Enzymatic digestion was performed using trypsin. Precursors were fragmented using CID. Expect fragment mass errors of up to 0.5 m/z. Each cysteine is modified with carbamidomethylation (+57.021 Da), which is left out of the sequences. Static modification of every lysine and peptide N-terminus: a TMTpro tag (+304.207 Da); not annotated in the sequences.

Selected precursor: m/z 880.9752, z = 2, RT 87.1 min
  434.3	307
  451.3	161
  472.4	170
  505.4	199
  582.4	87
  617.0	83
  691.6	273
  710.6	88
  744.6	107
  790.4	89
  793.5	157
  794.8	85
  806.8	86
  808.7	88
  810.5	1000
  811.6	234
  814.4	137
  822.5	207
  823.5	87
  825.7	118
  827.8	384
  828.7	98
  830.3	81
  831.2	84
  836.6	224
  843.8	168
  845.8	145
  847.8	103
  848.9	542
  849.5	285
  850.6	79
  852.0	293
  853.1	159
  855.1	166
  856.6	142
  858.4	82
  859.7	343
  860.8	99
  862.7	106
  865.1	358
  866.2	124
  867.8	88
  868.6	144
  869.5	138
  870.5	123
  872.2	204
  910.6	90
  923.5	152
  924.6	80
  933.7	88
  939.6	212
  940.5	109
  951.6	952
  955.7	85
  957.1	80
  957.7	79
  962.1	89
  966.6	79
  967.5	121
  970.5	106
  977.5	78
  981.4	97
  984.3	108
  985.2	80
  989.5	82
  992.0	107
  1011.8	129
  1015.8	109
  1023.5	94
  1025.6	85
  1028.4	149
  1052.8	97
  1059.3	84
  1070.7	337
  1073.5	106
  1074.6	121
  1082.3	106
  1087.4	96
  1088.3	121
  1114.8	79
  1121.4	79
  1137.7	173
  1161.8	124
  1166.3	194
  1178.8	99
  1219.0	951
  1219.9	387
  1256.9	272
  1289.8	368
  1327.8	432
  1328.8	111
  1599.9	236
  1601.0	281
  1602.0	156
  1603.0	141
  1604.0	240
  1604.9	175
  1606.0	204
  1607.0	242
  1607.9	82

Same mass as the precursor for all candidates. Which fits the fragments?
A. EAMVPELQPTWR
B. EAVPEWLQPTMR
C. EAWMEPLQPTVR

C: EAWMEPLQPTVR. The number of matched b and y ions is 5 for A, 5 for B and 13 for C.

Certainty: 99%
Peak annotations:
- y4, 472.4
- y7, 810.5
- y8, 939.6
- y9, 1070.7
- y10, 1256.9
- y11, 1327.8
- b1, 434.3
- b2, 505.4
- b3, 691.6
- b4, 822.5
- b5, 951.6
- b7, 1161.8
- b8, 1289.8
- a5, 923.5
- p-H2O++, 872.2
- y7 isotope, 811.6
- b4 isotope, 823.5
- y8 isotope, 940.5
- y11 isotope, 1328.8